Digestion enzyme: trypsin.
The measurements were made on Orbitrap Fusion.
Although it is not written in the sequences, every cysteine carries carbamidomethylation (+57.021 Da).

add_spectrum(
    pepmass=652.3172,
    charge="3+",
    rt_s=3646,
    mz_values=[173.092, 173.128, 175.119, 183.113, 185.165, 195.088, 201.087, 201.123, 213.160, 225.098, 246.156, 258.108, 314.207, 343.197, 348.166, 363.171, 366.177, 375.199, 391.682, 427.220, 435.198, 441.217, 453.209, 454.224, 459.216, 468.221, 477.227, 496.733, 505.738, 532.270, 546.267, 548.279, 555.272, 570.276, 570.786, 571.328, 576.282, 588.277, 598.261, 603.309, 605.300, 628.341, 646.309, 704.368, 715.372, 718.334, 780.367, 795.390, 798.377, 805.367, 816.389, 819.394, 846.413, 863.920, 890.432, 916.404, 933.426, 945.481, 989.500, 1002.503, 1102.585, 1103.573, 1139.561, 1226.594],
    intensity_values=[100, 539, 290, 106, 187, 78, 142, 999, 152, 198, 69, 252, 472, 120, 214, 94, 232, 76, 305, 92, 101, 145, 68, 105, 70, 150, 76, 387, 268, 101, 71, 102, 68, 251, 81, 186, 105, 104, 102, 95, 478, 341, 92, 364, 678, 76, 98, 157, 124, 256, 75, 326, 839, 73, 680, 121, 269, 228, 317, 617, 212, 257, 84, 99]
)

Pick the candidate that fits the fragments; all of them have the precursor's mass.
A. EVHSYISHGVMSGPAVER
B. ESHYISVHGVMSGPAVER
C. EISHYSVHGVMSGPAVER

Candidate A, EVHSYISHGVMSGPAVER.

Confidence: 0.99
Fragment assignments: {"y1": 175.119, "HG internal": 195.088, "a2": 201.123, "HS internal": 225.098, "b3-18": 348.166, "b3": 366.177, "b4-18": 435.198, "b4": 453.209, "b8-18^2": 468.221, "b8^2": 477.227, "b9-18^2": 496.733, "b9^2": 505.738, "b10-18^2": 546.267, "b10^2": 555.272, "y16^3": 576.282, "b5-18": 598.261, "y6": 628.341, "prec-18^3": 646.309, "y7": 715.372, "y15^2": 795.390, "b7-18": 798.377, "b7": 816.389, "y8": 846.413, "y16^2": 863.920, "y9": 945.481, "y10": 1002.503, "y11": 1139.561, "y12": 1226.594}
Likely co-fragmented peptide: TVLVADVGGTNTR, 2+, precursor 651.85. Ions: b3 314.207, y5 548.279, y6 605.300, y7 704.368, y8 819.394, y9 890.432, y10 989.500, y11 1102.585